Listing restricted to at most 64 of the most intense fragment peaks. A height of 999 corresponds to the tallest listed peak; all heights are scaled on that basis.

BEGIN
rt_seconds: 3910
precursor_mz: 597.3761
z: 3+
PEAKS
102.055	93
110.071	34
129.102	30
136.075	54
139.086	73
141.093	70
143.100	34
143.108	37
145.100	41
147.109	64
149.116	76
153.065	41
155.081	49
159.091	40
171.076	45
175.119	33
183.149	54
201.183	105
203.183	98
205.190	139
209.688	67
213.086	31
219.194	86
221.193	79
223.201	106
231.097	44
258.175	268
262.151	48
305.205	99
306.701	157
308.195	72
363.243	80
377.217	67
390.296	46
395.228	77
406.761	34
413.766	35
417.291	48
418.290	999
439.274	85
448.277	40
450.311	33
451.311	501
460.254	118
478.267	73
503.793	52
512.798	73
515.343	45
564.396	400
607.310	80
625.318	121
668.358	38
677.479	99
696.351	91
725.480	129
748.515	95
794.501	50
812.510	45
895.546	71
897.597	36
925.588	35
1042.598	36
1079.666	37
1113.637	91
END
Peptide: [+304.2054]-LPPLSTEALLK[+304.2054]
P(correct): 0.99
Modifications: an iTRAQ 8-plex tag on the N-terminus and an iTRAQ 8-plex tag on K11 | Chemical formula: C69[13C]14H144N18[15N]2O22 | Precursor mass error: -6.1 ppm | Cleavages seen: 8 of 10 | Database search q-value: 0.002 | Specificity: one end was not made by the enzyme | Stretches of unproven order: P3-L4, T6-E7
Peak labels: {"y1": 451.311, "y2": 564.396, "y3": 677.479, "y4": 748.515, "b1": 418.290, "b2": 515.343, "b4": 725.480, "b5": 812.510, "b7": 1042.598, "b8": 1113.637, "b5-18": 794.501, "b6-18": 895.546, "a1": 390.296, "internal TE-18": 213.086, "internal TE": 231.097, "internal PPL": 308.195, "internal PPLS": 395.228, "E immonium": 102.055}

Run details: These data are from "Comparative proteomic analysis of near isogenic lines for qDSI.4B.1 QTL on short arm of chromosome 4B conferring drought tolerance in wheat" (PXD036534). The sample was prepared from Triticum aestivum. Flag leaf protein extracted in SDS buffer, chloroform/methanol precipitated, trypsin digested, reduced/alkylated (TCEP/MMTS), iTRAQ 8-plex labelled and pooled; high-pH C18 fractionation into 12 fractions; nanoLC C18 on Q Exactive HF, data-dependent MS/MS. Experimental condition: strain: near-isogenic line pair qDSI.4B.1-8; material: flag leaf; time: 7 days after anthesis; fraction: 8. Protease: trypsin. The spectra were recorded on Q Exactive HF.